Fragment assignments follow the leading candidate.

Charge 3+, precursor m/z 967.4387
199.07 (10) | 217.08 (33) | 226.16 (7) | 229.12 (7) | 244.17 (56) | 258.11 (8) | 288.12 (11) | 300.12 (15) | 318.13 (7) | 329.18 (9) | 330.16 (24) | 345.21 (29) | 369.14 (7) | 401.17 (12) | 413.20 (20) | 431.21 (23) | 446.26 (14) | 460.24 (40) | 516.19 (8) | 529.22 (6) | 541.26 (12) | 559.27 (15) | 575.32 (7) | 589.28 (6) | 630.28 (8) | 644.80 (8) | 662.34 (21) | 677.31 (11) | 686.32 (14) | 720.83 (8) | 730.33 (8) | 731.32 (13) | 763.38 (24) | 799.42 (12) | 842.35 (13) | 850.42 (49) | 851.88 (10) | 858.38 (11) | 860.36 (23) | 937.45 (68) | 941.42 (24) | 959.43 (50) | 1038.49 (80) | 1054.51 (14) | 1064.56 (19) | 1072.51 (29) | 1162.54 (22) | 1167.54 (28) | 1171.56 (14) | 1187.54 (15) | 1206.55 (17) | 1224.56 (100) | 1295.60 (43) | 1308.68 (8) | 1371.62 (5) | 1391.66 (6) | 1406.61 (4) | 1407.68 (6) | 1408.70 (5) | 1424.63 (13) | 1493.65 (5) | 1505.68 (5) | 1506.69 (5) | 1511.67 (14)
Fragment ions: 244.17 (y2+ +PK), 345.21 (y3+ +T), 446.26 (y4+ +T), 763.38 (y7+ +TSE), 850.42 (y8+ +S), 937.45 (y9+ +S), 1038.49 (y10+ +T), 1167.54 (y11+ +E), 1224.56 (y12+ +G), 1295.60 (y13+ +A), 1424.63 (y14+ +E), 1511.67 (y15+ +S), 217.08 (b2+ +TD), 330.16 (b3+ +L), 431.21 (b4+ +T), 559.27 (b5+ +Q), 731.32 (b7+ +GD), 860.36 (b8+ +E), 959.43 (b9+ +V), 1072.51 (b10+ +I), 1187.54 (b11+ +D), 226.16 (y2-H2O+), 1206.55 (y12-H2O+), 1493.65 (y15-H2O+), 199.07 (b2-H2O+), 413.20 (b4-H2O+), 541.26 (b5-H2O+), 842.35 (b8-H2O+), 941.42 (b9-H2O+), 1054.51 (b10-H2O+), 1371.62 (b13-H2O+), 229.12 (internal DL), 258.11 (internal EAG), 288.12 (internal SEA), 300.12 (internal DTT-H2O), 318.13 (internal DTT), 401.17 (internal GDEV)
ID: TDLTQGDEVIDTTSEAGETSSTSETTPK (firm, 99%)
Modified residues: none | Chemical formula: C116H190N30O56 | Intensity explained: 76% | Source protein: E3 SUMO-protein ligase RanBP2 (Ranbp2, Q9ERU9) | Location: 2317-2344 | Species: Mus musculus

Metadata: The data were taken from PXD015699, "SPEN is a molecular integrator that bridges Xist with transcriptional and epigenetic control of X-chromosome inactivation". The origin of the sample is Mus musculus. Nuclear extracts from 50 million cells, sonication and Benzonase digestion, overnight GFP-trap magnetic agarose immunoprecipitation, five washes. enzyme=trypsin. The fragmentation method was HCD, and the measurements were made on Q Exactive HF-X.